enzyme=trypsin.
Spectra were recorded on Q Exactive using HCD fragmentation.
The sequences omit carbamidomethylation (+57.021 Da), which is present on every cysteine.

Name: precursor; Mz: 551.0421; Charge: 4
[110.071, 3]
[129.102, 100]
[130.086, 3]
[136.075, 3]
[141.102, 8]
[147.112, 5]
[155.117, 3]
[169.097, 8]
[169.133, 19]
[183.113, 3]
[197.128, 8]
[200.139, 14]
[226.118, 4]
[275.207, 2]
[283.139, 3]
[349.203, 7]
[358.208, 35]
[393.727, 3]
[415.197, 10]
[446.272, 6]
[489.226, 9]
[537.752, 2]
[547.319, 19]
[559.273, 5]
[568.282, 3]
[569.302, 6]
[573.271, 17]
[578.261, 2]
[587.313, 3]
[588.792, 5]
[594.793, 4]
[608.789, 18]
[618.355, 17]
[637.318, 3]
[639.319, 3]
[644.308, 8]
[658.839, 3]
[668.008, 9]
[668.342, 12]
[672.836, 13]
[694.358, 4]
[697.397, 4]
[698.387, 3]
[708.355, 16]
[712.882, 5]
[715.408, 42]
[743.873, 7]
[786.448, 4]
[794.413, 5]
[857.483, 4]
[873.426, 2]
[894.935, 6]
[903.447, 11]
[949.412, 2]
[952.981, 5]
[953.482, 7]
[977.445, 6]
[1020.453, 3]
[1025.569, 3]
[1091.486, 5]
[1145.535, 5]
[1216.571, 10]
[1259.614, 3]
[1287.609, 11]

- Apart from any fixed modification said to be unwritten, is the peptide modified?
  Yes, specifically dioxidation on W5.

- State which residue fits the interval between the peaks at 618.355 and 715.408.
  Gap: 97.053 | Match: proline (P) | Residue mass: 97.053

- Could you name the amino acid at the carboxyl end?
  K (lysine).

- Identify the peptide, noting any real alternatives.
  AKPVW[Dioxidation]YAGRDPAAAPATGNKK (90%)

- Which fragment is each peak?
    147.112 y1
  275.207 y2
  446.272 y4
  547.319 y5
  183.113 y5+++
  618.355 y6
  715.408 y7
  358.208 y7++
  786.448 y8
  393.727 y8++
  857.483 y9
  1025.569 y11
  712.882 y15++
  794.413 y16++
  903.447 y17++
  952.981 y18++
  668.008 y19+++
  200.139 b2
  588.792 b10++
  637.318 b11++
  672.836 b12++
  708.355 b13++
  743.873 b14++
  129.102 y1-H2O
  130.086 y1-NH3
  697.397 y7-H2O
  698.387 y7-NH3
  349.203 y7-H2O++
  894.935 y17-NH3++
  141.102 PA-CO internal
  169.097 PA internal
  169.133 PV-CO internal
  197.128 PV internal
  415.197 PVW[Dioxidation] internal
  569.302 PATGNK internal
  578.261 PVW[Dioxidation]Y internal
  136.075 immonium Y
  668.342 y19+++ iso1
  953.482 y18++ iso1